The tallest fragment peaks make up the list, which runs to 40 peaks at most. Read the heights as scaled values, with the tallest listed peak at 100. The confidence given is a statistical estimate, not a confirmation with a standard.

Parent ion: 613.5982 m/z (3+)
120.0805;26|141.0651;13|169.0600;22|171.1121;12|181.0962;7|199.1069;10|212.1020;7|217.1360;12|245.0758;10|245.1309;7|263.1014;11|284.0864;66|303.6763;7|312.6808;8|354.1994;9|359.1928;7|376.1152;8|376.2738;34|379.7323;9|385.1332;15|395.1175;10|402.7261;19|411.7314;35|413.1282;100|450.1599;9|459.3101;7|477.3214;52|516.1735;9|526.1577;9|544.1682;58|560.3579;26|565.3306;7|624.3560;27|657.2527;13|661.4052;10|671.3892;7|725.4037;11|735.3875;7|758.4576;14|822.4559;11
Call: [+42.0106]-S[+79.9663]GDEMIFDPTM[+15.9949]TK[+229.1629] (very strong, 99%)
Modified residues: acetylation on the N-terminus, phosphorylation on S1, oxidation on M11 and a TMT 6/10/11-plex tag on K13
Precursor mass error: +0.5 ppm
Explained intensity: 87%
Bonds covered: 5 of 12
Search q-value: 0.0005
Species: Danio rerio
Order not shown by the fragments: S1-D8
Ion assignments:
376.2738	y1
477.3214	y2
624.3560	y3
312.6808	y3++
725.4037	y4
822.4559	y5
411.7314	y5++
459.3101	y2-H2O
560.3579	y3-CH4SO
303.6763	y3-H2O++
661.4052	y4-CH4SO
354.1994	y4-H2O++
758.4576	y5-CH4SO
379.7323	y5-CH4SO++
402.7261	y5-H2O++
169.0600	b2-H3PO4
284.0864	b3-H3PO4
413.1282	b4-H3PO4
544.1682	b5-H3PO4
657.2527	b6-H3PO4
171.1121	int PT-CO
181.0962	int PT-H2O
199.1069	int PT
217.1360	int MI-CO
245.0758	int DE
245.1309	int MI
263.1014	int FD
376.1152	int DEM
120.0805	immonium F

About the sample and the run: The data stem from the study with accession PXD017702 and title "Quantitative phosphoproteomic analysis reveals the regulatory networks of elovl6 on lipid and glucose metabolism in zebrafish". Sample organism: Danio rerio. The study asks how loss of the fatty acid elongase elovl6 rewires lipid and glucose metabolism in zebrafish liver. Livers of wild-type and elovl6 knockout fish (three fish pooled per sample, three samples per genotype) were analysed by transcriptomics, TMT proteomics and TMT phosphoproteomics. These runs are high-pH fractions of one TMT-labelled, phosphopeptide-enriched pool holding both genotypes. The sample: material: liver; extract: IMAC phosphopeptide enrichment; tmt mix: wild type and elovl6 knockout livers. The proteins had been digested by trypsin. Fragment spectra were generated by HCD and measured on Q Exactive Plus.